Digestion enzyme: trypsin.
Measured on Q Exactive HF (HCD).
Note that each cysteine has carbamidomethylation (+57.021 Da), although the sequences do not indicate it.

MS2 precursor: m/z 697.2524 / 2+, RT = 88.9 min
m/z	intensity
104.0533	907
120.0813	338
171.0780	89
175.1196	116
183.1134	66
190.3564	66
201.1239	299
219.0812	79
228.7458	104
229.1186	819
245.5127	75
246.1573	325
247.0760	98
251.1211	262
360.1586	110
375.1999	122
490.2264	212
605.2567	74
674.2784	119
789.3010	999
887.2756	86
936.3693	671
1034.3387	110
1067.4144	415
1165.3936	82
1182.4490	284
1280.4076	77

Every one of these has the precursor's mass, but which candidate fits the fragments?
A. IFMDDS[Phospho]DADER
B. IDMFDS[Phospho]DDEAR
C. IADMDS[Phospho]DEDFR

Candidate B, IDMFDS[Phospho]DDEAR.

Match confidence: near certain
Peak annotations:
104.0533  Imm-M
120.0813  Imm-F
175.1196  y1
201.1239  a2
219.0812  internal DM-CO
229.1186  b2
246.1573  y2
247.0760  internal DM
360.1586  b3
375.1999  y3
490.2264  y4
605.2567  y5
674.2784  y6-H3PO4
789.3010  y7-H3PO4
887.2756  y7
936.3693  y8-H3PO4
1034.3387  y8
1067.4144  y9-H3PO4
1165.3936  y9
1182.4490  y10-H3PO4
1280.4076  y10